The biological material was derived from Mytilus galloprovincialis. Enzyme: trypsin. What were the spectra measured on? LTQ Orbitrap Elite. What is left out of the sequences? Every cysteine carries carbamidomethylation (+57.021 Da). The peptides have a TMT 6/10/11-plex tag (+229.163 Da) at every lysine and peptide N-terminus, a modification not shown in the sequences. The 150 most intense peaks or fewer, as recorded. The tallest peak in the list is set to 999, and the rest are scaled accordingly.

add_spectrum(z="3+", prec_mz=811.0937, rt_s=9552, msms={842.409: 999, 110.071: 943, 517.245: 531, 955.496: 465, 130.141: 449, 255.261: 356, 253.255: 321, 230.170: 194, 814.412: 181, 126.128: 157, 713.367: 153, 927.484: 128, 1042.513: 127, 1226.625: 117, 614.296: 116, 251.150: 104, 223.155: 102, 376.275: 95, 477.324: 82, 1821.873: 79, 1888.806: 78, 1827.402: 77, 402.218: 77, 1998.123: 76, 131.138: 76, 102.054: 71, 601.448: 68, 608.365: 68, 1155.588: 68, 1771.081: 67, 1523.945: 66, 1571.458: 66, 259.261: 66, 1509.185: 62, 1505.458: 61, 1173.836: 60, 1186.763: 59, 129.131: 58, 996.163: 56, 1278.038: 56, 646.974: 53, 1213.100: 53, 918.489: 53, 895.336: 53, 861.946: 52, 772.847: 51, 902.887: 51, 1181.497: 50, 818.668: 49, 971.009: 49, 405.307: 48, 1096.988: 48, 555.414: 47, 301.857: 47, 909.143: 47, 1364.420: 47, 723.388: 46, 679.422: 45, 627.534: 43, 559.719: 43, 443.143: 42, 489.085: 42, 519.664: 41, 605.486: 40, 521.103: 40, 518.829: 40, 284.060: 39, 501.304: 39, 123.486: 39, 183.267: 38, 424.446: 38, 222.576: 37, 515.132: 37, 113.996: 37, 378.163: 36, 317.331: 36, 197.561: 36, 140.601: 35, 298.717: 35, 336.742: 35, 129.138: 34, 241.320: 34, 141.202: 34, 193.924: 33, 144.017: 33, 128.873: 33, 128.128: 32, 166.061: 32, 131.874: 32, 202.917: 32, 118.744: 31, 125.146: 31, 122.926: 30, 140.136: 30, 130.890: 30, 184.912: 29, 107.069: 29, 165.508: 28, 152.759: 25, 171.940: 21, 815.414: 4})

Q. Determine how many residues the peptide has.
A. It contains 18 residues.

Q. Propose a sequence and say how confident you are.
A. {"GDDPVEIHIALN(deam)GFDMTK": "99%"}

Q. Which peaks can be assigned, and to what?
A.
b6: 842.409
Imm-H: 110.071
b3: 517.245
b7: 955.496
reporter: 130.141
whole tag: 230.170
a6: 814.412
reporter: 126.128
b5: 713.367
y6: 927.484
y7: 1042.513
y9: 1226.625
b4: 614.296
internal IH: 251.150
internal IH-CO: 223.155
y1: 376.275
y2: 477.324
b2: 402.218
reporter: 131.138
Imm-E: 102.054
y3: 608.365
y8: 1155.588
reporter: 129.131
y4: 723.388
reporter: 129.138
reporter: 128.128
a6 iso1: 815.414

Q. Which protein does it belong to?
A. Superoxide dismutase, Cu-Zn family (MGAL_10B006249, A0A8B6H5V4), residues 174 to 191 (other genes whose proteins hold it: 1).

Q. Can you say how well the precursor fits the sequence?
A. Calculation gives m/z 811.0908, hence an error of +3.5 ppm.